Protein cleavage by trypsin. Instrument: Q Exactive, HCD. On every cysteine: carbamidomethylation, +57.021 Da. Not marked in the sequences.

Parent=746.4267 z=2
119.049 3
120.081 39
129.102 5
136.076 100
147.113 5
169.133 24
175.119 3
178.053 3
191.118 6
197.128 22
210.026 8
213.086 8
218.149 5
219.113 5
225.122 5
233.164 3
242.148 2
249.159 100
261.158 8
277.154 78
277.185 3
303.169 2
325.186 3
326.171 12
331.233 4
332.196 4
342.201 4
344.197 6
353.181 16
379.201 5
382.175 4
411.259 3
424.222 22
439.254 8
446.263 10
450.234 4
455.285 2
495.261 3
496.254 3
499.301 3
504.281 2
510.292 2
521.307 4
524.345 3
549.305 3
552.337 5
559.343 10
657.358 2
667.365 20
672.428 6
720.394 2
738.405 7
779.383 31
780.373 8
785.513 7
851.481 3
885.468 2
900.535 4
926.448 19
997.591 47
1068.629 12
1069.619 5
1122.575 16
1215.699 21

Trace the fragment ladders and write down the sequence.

Precursor m/z 746.4267, charge 2+, neutral mass 1490.839 Da.

Here is the y series, read from the C-terminus and starting from water plus a proton (19.018):
y1 147.113: +128.095 = K
y2 218.149: +71.036 = A
y3 331.233: +113.084 = L/I
y4 446.263: +115.030 = D
y5 559.343: +113.080 = L/I
y6 672.428: +113.085 = L/I
y7 785.513: +113.085 = L/I
y8 900.535: +115.022 = D
y9 997.591: +97.056 = P
y10 1068.629: +71.038 = A
y11 1215.699: +147.070 = F
From the last y ion up to MH+: 276.15 = a mass that would fit L/I + Y

Series: b; read from: N-terminus; start: a proton (1.007):
b2 277.154: +276.147 = a mass that would fit L/I + Y
b3 424.222: +147.068 = F
b4 495.261: +71.039 = A

Putting the steps together: <gap 276.147>FAPDLLLDLAK. This is not a full sequence. L stands for leucine or isoleucine, which have the same mass.

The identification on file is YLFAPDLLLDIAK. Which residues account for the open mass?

YL weighs 276.147, for the gap of 276.147.
Total: 1490.838 Da calculated, 1490.839 Da from the precursor.

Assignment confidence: 99%
Peaks accounted for: a2 at 249.159, Y immonium at 136.076, b2 at 277.154, y9 at 997.591, F immonium at 120.081, b3 at 424.222, y11 at 1215.699, PDLLLD internal at 667.365, PDL internal at 326.171, y10 at 1068.629, y5 at 559.343, y4 at 446.263, LF internal at 261.158, PD internal at 213.086, PDLL internal at 439.254, y7 at 785.513, FA-CO internal at 191.118, y6 at 672.428, PDLLL internal at 552.337, FA internal at 219.113, y2 at 218.149, y1-H2O at 129.102, y1 at 147.113, y3 at 331.233, LFA internal at 332.196, y8 at 900.535, DLL internal at 342.201, b4 at 495.261, LF-CO internal at 233.164, y9++ at 499.301, DLLL internal at 455.285